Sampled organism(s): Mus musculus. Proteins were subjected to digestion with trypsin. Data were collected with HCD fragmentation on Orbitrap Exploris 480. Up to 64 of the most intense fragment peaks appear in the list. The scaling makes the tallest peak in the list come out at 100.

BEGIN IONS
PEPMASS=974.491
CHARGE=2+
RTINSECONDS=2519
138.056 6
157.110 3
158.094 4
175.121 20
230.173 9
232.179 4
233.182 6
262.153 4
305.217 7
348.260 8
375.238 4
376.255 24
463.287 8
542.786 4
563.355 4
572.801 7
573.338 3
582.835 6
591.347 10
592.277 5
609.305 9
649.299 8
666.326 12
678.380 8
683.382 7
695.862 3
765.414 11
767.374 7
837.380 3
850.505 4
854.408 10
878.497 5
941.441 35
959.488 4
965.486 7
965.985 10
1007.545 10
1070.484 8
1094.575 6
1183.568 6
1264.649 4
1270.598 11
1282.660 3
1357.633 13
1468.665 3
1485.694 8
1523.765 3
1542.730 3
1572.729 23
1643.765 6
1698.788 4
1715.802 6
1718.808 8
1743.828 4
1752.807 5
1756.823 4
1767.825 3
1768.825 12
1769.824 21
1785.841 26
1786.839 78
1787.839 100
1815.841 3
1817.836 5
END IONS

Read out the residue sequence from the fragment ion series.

Converting the precursor at m/z 974.491 (2+) to neutral mass gives 1946.967 Da.

y ladder as read from the C-terminus, with water plus a proton (19.018) as the base:
y1 175.121: +156.103 = R
y2 262.153: +87.032 = S
y? 609.305: +347.152 = a gap of unknown composition
y? 666.326: +57.021 = G
y? 767.374: +101.048 = T
y? 854.408: +87.034 = S
y? 941.441: +87.033 = S
y? 1070.484: +129.043 = E
y? 1183.568: +113.084 = L/I
y? 1270.598: +87.030 = S
y? 1357.633: +87.035 = S
y? 1485.694: +128.061 = Q
y? 1572.729: +87.035 = S
Beyond the last y ion, up to the whole peptide (MH+): 375.25 = A with the terminal +304.21

b ladder, read from the N-terminal end, beginning with a proton (1.007):
b1 376.255: +375.248 = A with the terminal +304.21
b2 463.287: +87.032 = S
b3 591.347: +128.060 = Q
b4 678.380: +87.033 = S
b5 765.414: +87.034 = S
b6 878.497: +113.083 = L/I
b7 1007.545: +129.048 = E
b8 1094.575: +87.030 = S
b10 1282.660: +188.085 = a gap that could be S + T
b? 1523.765: +241.105 = a gap of unknown composition
What remains between the final b ion and the whole peptide (MH+, less water)? 406.20 = a gap of unknown composition

b 1523.765 plus y 609.305 differs from the neutral mass plus two protons by 184.09 = a gap that could be P + S
b 1523.765 plus y 262.153 differs from the neutral mass plus two protons by 163.06 = Y

The steps fix [TMTpro]-ASQSSLESSTG<gap 184.09>YSR, where a mass stands for residues that they leave open. Any L could be I.

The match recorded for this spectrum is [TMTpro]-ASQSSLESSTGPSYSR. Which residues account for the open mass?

The gap of 184.09 is PS, calculated 184.085.
Whole peptide: calculated 1946.951 Da, measured 1946.967.

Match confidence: confident, 99%
Matched peaks: 157.110 is y1-H2O, 158.094 is y1-NH3, 175.121 is y1, 262.153 is y2, 305.217 is whole tag, 348.260 is a1, 376.255 is b1, 463.287 is b2, 563.355 is a3, 573.338 is b3-H2O, 591.347 is b3, 609.305 is y5, 649.299 is y6-NH3, 666.326 is y6, 678.380 is b4, 765.414 is b5, 767.374 is y7, 837.380 is y8-NH3, 850.505 is a6, 854.408 is y8, 878.497 is b6, 941.441 is y9, 965.486 is precursor-H2O^2, 965.985 is precursor-NH3^2, 1007.545 is b7, 1070.484 is y10, 1094.575 is b8, 1183.568 is y11, 1264.649 is b10-H2O, 1270.598 is y12, 1282.660 is b10, 1357.633 is y13, 1468.665 is y14-NH3, 1485.694 is y14, 1523.765 is b13, 1572.729 is y15, 1756.823 is b15-NH3